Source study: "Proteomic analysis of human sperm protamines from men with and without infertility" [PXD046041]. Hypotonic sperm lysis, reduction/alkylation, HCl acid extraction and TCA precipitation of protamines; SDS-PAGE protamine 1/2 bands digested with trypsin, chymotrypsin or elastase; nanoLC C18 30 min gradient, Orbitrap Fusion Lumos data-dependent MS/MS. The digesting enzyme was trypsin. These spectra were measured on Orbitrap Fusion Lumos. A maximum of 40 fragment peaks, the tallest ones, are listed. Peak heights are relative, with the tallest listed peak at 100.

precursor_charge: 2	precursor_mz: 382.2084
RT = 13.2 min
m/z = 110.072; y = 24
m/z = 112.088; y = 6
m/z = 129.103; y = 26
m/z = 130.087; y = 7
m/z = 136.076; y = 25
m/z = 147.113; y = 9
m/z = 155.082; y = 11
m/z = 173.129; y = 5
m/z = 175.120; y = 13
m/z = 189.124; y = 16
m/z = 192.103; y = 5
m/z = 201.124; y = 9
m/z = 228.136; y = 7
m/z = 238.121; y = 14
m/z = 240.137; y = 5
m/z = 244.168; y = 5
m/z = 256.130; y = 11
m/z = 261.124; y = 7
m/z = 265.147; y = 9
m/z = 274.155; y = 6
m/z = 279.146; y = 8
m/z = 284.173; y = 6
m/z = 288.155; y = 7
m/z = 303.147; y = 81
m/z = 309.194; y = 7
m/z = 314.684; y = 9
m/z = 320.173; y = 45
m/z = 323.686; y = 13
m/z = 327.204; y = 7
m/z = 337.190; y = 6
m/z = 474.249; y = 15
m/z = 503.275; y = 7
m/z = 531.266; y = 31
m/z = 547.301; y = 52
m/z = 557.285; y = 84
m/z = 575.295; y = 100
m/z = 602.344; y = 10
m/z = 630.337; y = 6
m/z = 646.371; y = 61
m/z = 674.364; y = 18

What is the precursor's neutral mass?
From (m/z − 1.00728) × 2 we get 762.402 Da.

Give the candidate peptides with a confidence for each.
YRPGTVA
Est. probability: 85%

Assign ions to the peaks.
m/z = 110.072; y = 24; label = unknown
m/z = 112.088; y = 6; label = immonium R-NH3
m/z = 129.103; y = 26; label = unknown
m/z = 130.087; y = 7; label = unknown
m/z = 136.076; y = 25; label = immonium Y
m/z = 147.113; y = 9; label = unknown
m/z = 155.082; y = 11; label = internal PG
m/z = 173.129; y = 5; label = internal TV-CO
m/z = 175.120; y = 13; label = unknown
m/z = 189.124; y = 16; label = y2
m/z = 192.103; y = 5; label = unknown
m/z = 201.124; y = 9; label = internal TV
m/z = 228.136; y = 7; label = unknown
m/z = 238.121; y = 14; label = internal PGT-H2O
m/z = 240.137; y = 5; label = unknown
m/z = 244.168; y = 5; label = unknown
m/z = 256.130; y = 11; label = internal PGT
m/z = 261.124; y = 7; label = unknown
m/z = 265.147; y = 9; label = unknown
m/z = 274.155; y = 6; label = unknown
m/z = 279.146; y = 8; label = b5-H2O++
m/z = 284.173; y = 6; label = unknown
m/z = 288.155; y = 7; label = b5++
m/z = 303.147; y = 81; label = b2-NH3
m/z = 309.194; y = 7; label = unknown
m/z = 314.684; y = 9; label = unknown
m/z = 320.173; y = 45; label = b2
m/z = 323.686; y = 13; label = unknown
m/z = 327.204; y = 7; label = unknown
m/z = 337.190; y = 6; label = unknown
m/z = 474.249; y = 15; label = b4
m/z = 503.275; y = 7; label = unknown
m/z = 531.266; y = 31; label = unknown
m/z = 547.301; y = 52; label = a5
m/z = 557.285; y = 84; label = b5-H2O
m/z = 575.295; y = 100; label = b5
m/z = 602.344; y = 10; label = unknown
m/z = 630.337; y = 6; label = unknown
m/z = 646.371; y = 61; label = a6
m/z = 674.364; y = 18; label = b6

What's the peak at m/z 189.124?
Assignment for m/z 189.124: y2, i.e. the last 2 residues (VA), charge 1+.

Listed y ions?
y2.

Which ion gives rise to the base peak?
m/z 575.295: b5, the first 5 residues (YRPGT), charge 1+.